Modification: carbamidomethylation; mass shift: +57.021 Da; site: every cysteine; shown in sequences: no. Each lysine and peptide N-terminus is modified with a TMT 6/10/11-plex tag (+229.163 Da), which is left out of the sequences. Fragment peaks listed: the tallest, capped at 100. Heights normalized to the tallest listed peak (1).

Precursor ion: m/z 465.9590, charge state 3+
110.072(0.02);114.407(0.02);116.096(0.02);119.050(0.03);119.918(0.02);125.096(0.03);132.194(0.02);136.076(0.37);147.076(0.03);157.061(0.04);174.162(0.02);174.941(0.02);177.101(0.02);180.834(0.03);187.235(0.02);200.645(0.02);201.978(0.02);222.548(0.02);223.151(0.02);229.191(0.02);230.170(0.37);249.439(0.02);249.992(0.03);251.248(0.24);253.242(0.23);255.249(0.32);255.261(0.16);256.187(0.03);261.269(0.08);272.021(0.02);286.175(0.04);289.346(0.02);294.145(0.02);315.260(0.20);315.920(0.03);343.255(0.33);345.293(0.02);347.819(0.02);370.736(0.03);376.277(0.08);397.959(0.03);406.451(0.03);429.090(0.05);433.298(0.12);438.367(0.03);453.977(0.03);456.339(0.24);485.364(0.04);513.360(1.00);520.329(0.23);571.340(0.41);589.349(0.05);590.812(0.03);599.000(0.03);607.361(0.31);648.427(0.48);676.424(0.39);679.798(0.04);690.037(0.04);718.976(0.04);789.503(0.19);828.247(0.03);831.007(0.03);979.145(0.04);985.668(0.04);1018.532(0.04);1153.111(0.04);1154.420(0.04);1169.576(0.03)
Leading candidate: ILGYISSGK (firm, 99%)
Modifications: only the fixed ones
Elemental formula: C59[13C]8H112N12[15N]2O17
Precursor mass error: +0.9 ppm
Share of listed intensity explained: 61%
Bond coverage: 8 of 8
Species: Cyprinodon variegatus
Order not shown by the fragments: none
Peaks accounted for: b3 = 513.360, a4 = 648.427, b4 = 676.424, cleaved tag = 230.170, immonium Y = 136.076, b1 = 343.255, y4 = 607.361, b2 = 456.339, y3 = 520.329, a1 = 315.260, b5 = 789.503, y2 = 433.298, y1 = 376.277, y4-18 = 589.349, a3 = 485.364

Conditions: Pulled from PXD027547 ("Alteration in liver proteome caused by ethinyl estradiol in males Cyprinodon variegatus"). Organism of origin: Cyprinodon variegatus. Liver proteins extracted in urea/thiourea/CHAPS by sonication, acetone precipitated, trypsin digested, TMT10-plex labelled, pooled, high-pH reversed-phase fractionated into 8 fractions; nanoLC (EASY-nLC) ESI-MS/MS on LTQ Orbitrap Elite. Sample details: run type: fraction series; material: liver; sex: male; TMT mix: 5 ethinyl estradiol 100 ng/L pools and 5 solvent control (DMSO) pools; time: 7 days exposure. Proteins were digested with trypsin. Acquisition instrument: LTQ Orbitrap Elite.